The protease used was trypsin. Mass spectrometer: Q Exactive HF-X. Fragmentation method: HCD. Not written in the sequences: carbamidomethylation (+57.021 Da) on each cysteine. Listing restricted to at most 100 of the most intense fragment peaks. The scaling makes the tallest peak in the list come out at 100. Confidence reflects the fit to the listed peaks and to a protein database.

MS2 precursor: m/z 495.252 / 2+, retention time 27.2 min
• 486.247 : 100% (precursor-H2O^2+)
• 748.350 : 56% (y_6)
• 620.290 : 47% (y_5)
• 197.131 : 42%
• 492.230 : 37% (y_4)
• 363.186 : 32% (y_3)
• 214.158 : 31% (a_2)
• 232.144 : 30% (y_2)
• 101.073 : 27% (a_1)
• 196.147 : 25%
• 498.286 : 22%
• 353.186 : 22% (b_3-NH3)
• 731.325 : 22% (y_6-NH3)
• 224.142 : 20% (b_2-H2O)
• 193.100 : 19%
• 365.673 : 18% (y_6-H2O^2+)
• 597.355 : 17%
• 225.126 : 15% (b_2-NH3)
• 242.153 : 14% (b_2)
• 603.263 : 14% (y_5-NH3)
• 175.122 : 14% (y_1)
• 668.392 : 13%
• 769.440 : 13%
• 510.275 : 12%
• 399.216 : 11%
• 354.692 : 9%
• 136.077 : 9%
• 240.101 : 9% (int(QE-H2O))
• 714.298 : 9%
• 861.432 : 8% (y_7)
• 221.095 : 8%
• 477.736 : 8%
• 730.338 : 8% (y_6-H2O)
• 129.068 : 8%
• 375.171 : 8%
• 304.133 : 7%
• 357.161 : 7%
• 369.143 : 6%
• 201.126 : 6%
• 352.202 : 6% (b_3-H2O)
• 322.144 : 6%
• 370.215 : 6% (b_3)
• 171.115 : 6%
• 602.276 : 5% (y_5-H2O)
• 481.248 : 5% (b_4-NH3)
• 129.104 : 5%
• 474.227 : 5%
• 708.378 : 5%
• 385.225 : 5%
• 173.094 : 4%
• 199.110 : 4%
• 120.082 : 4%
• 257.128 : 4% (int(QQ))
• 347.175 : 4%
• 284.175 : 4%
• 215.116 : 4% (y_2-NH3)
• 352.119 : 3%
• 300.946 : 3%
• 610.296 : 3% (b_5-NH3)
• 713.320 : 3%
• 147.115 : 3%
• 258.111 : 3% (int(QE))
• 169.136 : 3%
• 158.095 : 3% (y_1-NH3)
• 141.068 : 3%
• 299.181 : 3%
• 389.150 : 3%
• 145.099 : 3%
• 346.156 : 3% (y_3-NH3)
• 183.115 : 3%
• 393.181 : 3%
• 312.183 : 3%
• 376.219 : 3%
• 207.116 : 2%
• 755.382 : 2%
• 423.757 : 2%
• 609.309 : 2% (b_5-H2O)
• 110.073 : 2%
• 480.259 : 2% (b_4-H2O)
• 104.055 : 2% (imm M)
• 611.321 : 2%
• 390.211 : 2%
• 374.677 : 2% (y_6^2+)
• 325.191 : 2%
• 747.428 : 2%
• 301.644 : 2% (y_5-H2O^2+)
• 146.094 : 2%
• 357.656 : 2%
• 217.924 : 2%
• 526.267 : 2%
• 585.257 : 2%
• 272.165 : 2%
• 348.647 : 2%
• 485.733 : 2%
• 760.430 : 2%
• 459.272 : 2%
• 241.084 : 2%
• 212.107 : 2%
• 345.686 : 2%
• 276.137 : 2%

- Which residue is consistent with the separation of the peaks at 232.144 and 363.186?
  The residue mass of methionine (M) is 131.040, which matches the gap of 131.042.

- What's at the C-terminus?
  Arginine (R).

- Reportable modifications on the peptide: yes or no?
  Nope.

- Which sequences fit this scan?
  QLQQEMGR (prob. 99%)

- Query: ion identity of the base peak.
  The peak at m/z 486.247 belongs to precursor-H2O^2+, i.e. the whole peptide after loss of water.

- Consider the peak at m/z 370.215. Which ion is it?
  Peak m/z 370.215 -> b_3: the first 3 residues (QLQ), charge 1+.